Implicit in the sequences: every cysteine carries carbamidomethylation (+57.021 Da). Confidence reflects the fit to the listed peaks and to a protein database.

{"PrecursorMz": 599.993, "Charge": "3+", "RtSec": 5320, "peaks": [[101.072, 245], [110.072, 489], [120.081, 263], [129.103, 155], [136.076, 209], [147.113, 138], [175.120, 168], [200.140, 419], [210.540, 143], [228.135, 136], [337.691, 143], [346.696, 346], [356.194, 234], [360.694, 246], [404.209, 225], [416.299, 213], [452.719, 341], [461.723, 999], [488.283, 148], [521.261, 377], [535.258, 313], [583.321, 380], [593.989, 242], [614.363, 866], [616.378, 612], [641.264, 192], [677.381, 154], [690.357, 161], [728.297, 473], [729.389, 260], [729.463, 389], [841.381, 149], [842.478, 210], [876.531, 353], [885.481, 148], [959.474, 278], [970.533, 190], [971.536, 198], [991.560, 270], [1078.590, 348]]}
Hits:
1. ERLPSHSDFLAELRK, confident
Modified residues: none
Species: Homo sapiens
Fragment assignments: 147.113 = y1; 416.299 = y3; 616.378 = y5; 729.463 = y6; 876.531 = y7; 991.560 = y8; 1078.590 = y9; 583.321 = b5; 360.694 = b6++; 404.209 = b7++; 461.723 = b8++; 535.258 = b9++; 129.103 = y1-H2O; 200.140 = y3-NH3++; 452.719 = b8-H2O++; 593.989 = p-H2O+++; 110.072 = imm. H; 120.081 = imm. F

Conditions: Origin (species): Homo sapiens. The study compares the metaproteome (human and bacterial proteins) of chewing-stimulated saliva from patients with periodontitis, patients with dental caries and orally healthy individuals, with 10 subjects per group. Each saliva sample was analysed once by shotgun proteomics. Proteolytic enzyme: trypsin. Peptides were fragmented with HCD.